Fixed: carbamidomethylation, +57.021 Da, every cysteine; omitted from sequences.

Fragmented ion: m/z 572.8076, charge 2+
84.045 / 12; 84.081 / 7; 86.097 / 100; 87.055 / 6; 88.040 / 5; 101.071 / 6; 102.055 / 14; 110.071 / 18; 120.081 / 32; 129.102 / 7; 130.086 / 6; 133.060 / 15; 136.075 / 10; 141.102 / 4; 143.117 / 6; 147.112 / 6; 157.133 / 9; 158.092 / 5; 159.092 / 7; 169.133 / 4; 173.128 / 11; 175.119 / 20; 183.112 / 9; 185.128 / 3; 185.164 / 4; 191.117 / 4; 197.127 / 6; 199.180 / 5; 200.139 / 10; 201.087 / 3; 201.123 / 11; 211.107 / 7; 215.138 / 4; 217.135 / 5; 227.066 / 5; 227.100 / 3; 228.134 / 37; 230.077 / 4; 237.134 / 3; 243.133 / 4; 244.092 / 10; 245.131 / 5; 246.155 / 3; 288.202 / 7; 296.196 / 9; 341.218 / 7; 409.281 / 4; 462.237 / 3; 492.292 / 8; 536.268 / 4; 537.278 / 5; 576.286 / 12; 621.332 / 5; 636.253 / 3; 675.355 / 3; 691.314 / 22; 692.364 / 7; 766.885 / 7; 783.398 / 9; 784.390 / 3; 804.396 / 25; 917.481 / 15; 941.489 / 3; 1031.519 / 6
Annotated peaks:
175.119: y1
576.286: y4
691.314: y5
804.396: y6
917.481: y7
1031.519: y8
228.134: b2
341.218: b3
158.092: y1-NH3
211.107: b2-NH3
200.139: a2
230.077: internal DN
86.097: L/I immonium
87.055: N immonium
88.040: D immonium
159.092: W immonium
Top candidate: INIIDNTWR
Match probability: 99%
PTMs: none
Chemical formula: C51H81N15O15
Theoretical neutral mass: 1143.6037 Da
Precursor error: -2.6 ppm
Protein: Metaxin (Mtx3, D3YTP3)
Precursor neutral mass: 1143.601 Da

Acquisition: Source organism: Mus musculus. The sample: genotype: wild type. Cleavage enzyme: trypsin. The spectra come from Q Exactive Plus, and fragmentation was by HCD.